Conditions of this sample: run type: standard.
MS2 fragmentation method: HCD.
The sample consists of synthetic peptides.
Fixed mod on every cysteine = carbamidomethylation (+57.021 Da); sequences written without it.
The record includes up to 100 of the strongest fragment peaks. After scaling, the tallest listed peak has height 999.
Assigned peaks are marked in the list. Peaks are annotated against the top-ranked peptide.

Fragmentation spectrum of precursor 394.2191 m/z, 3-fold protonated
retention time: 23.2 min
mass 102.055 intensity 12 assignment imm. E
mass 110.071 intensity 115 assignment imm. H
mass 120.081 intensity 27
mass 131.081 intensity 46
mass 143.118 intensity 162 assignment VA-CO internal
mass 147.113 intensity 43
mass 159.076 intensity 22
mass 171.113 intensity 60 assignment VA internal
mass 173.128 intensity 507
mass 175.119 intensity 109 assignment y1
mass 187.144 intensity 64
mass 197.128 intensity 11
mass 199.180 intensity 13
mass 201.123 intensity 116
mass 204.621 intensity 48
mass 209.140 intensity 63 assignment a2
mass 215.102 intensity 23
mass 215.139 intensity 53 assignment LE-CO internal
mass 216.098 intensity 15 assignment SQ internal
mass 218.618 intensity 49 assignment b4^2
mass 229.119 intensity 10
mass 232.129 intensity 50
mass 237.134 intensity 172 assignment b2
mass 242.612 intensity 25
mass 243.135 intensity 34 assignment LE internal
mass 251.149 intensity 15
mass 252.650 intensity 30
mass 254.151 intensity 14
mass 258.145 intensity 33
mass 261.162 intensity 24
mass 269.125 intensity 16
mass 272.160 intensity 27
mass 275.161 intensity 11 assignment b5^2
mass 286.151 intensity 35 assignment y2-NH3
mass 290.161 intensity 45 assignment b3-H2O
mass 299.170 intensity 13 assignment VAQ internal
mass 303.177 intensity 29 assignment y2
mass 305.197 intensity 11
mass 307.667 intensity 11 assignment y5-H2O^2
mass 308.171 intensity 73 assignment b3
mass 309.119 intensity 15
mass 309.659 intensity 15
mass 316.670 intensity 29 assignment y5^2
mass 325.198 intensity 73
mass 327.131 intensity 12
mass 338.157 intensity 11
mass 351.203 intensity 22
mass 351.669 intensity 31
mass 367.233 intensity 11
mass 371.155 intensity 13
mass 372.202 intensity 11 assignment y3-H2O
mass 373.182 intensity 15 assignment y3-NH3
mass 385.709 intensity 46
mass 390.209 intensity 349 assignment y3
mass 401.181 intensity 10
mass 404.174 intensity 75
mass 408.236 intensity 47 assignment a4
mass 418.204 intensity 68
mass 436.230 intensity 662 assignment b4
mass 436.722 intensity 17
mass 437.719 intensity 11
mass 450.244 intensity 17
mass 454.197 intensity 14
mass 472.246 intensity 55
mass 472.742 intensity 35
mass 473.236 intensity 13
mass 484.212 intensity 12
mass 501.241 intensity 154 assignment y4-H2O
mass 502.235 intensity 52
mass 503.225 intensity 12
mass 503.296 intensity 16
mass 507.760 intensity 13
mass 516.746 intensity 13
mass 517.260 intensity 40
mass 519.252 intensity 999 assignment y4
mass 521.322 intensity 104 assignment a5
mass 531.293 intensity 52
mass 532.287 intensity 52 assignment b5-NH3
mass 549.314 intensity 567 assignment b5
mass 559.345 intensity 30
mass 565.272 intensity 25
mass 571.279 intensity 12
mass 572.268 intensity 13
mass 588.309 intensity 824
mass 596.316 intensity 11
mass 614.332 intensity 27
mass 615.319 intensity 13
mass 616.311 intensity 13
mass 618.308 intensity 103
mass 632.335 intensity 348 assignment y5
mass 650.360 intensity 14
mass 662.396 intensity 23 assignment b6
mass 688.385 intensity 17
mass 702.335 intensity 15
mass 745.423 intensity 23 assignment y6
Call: HVAQILESQR (0.99)
Mods: none | Calculated mass: 1179.6360 Da | Explained intensity: 59% | Bonds covered: 8 of 9 | Measured neutral mass: 1179.635 Da | Stretches of unproven order: H1-V2